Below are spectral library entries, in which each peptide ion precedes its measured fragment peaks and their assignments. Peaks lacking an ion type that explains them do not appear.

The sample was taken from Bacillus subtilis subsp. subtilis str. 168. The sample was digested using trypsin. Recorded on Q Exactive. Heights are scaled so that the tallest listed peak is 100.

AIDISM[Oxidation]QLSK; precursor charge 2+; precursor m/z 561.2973
* 129.102 -> 15 y1-H2O
* 130.087 -> 10 y1-NH3
* 147.113 -> 8 y1
* 157.134 -> 100 a2
* 185.129 -> 25 b2
* 201.124 -> 14 int. IS
* 229.119 -> 5 int. ID
* 234.146 -> 8 y2
* 276.101 -> 2 int. M[Oxidation]Q
* 300.156 -> 21 b3
* 347.229 -> 2 y3
* 363.132 -> 6 int. SM[Oxidation]Q
* 475.292 -> 3 y4
* 476.217 -> 4 int. ISM[Oxidation]Q
* 622.323 -> 2 y5
* 709.359 -> 14 y6
* 758.437 -> 3 y7-CH4SO
* 822.448 -> 6 y7
* 873.466 -> 14 y8-CH4SO
* 937.471 -> 25 y8
Confidence: 99%

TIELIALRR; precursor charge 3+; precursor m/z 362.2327
* 175.119 -> 21 y1
* 187.144 -> 100 a2
* 197.128 -> 4 b2-H2O
* 215.140 -> 33 b2
* 243.135 -> 12 int. IE
* 314.716 -> 7 y5²⁺
* 492.324 -> 13 y8²⁺
* 498.315 -> 16 y4-NH3
* 515.344 -> 11 y4
* 611.395 -> 6 y5-NH3
* 741.510 -> 24 y6
* 852.542 -> 30 y7-H2O
* 870.552 -> 78 y7
Confidence: 99%